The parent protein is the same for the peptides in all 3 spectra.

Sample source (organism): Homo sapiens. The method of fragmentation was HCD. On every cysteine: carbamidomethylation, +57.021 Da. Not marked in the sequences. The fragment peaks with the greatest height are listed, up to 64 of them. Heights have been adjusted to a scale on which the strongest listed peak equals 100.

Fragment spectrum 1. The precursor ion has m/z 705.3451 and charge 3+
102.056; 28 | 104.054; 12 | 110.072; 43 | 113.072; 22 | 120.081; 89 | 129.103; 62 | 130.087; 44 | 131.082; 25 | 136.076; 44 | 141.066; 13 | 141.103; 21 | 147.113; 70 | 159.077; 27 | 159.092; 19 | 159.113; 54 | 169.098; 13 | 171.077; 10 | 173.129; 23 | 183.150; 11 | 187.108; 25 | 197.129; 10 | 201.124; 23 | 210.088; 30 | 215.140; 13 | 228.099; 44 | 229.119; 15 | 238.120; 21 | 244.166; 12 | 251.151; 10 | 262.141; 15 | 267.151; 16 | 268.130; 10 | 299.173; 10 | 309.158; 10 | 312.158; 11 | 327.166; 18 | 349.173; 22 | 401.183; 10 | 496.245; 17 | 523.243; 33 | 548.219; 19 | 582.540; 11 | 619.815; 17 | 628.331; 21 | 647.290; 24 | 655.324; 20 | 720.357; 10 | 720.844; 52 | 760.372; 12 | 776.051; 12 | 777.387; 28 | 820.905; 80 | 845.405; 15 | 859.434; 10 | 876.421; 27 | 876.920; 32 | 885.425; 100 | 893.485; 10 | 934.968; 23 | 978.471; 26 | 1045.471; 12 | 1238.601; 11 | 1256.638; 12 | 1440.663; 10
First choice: GTSVESIMATEDRQLFSDK (99%)
Identified fragments: 102.056: imm(E), 104.054: imm(M), 120.081: imm(F), 129.103: y1-H2O, 130.087: y1-NH3, 131.082: a2, 141.066: b2-H2O, 147.113: y1, 159.077: b2, 159.113: internal-SV-CO, 169.098: internal-SV-H2O, 173.129: internal-SI-CO, 187.108: internal-SV, 201.124: internal-SI, 228.099: b3-H2O, 229.119: internal-VE, 262.141: y2, 327.166: b4-H2O, 349.173: y3, 496.245: y4, 655.324: y11^2, 720.357: y6-NH3, 720.844: y12^2, 777.387: y13^2, 820.905: y14^2, 876.421: b9, 876.920: y15-NH3^2, 885.425: y15^2, 893.485: y7, 934.968: y16^2, 978.471: y17^2, 1238.601: y10

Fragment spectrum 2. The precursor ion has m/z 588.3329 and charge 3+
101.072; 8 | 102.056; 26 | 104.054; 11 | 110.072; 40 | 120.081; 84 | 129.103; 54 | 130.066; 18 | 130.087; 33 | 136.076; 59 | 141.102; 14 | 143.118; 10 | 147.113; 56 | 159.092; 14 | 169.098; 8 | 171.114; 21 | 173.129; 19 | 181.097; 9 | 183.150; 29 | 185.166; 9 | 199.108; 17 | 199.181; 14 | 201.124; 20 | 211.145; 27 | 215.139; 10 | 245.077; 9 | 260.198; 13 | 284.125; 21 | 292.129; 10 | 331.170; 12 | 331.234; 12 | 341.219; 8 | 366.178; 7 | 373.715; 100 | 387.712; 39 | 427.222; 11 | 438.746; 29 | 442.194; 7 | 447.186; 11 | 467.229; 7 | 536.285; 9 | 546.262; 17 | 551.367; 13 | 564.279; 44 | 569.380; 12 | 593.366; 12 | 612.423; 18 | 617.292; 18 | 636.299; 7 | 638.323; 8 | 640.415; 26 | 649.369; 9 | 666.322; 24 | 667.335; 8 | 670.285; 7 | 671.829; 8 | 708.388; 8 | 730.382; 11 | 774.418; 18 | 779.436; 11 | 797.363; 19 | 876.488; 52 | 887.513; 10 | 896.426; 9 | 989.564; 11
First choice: PTLDHPIIPADYVAIK (99%)
Identified fragments: 110.072: imm(H), 129.103: y1-H2O, 130.087: y1-NH3, 136.076: imm(Y), 141.102: internal-PA-CO, 147.113: y1, 169.098: internal-PA, 171.114: a2, 181.097: b2-H2O, 183.150: internal-PI-CO, 199.108: b2, 211.145: internal-PI, 215.139: internal-TL, 260.198: y2, 284.125: internal-PAD, 331.170: b6^2, 331.234: y3, 366.178: internal-LDH, 387.712: b7^2, 427.222: b4, 438.746: y8^2, 447.186: internal-PADY, 467.229: internal-TLDH, 536.285: a5, 546.262: b5-H2O, 564.279: b5, 593.366: y5, 617.292: internal-PADYVA, 667.335: b12^2, 708.388: y6, 774.418: b7, 779.436: y7, 876.488: y8, 887.513: b8, 989.564: y9

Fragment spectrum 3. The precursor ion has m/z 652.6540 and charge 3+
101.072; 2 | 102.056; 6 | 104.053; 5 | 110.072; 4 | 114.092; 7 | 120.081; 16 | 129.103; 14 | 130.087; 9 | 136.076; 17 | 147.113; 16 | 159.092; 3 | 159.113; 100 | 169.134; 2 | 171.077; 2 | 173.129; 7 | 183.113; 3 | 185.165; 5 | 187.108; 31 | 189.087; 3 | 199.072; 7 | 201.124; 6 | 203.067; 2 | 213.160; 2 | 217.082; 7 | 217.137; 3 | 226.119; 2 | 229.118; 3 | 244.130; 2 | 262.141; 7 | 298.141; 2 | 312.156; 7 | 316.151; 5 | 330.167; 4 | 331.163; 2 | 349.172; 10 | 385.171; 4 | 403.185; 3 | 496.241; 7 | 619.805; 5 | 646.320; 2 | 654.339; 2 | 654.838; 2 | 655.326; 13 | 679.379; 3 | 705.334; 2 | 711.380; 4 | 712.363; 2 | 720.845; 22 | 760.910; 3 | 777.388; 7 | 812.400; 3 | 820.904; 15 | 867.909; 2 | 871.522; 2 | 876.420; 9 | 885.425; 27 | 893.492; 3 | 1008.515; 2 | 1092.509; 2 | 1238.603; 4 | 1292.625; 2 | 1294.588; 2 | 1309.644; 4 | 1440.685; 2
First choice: SVESIMATEDRQLFSDK (99%)
Identified fragments: 101.072: imm(Q), 102.056: imm(E), 104.053: imm(M), 120.081: imm(F), 129.103: y1-H2O, 130.087: y1-NH3, 147.113: y1, 159.113: a2, 173.129: internal-SI-CO, 183.113: internal-SI-H2O, 187.108: b2, 189.087: internal-ES-CO, 199.072: internal-ES-H2O, 201.124: internal-SI, 203.067: internal-SD, 217.082: internal-ES, 229.118: internal-VE, 244.130: y2-H2O, 262.141: y2, 298.141: b3-H2O, 312.156: internal-ESI-H2O, 316.151: b3, 330.167: internal-ESI, 331.163: y3-H2O, 349.172: y3, 385.171: b4-H2O, 403.185: b4, 496.241: y4, 619.805: y10^2, 646.320: y11-H2O^2, 655.326: y11^2, 720.845: y12^2, 777.388: y13^2, 820.904: y14^2, 876.420: y15-H2O^2, 885.425: y15^2, 893.492: y7, 1008.515: y8, 1238.603: y10, 1292.625: y11-NH3, 1309.644: y11, 1440.685: y12

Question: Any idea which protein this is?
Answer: Carbamoyl-phosphate synthase [ammonia], mitochondrial (CPS1, P31327).

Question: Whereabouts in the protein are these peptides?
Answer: GTSVESIMATEDRQLFSDK (535-553), SVESIMATEDRQLFSDK (537-553), PTLDHPIIPADYVAIK (1294-1309).

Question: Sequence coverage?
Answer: 2% coverage, from 35 of 1500 residues.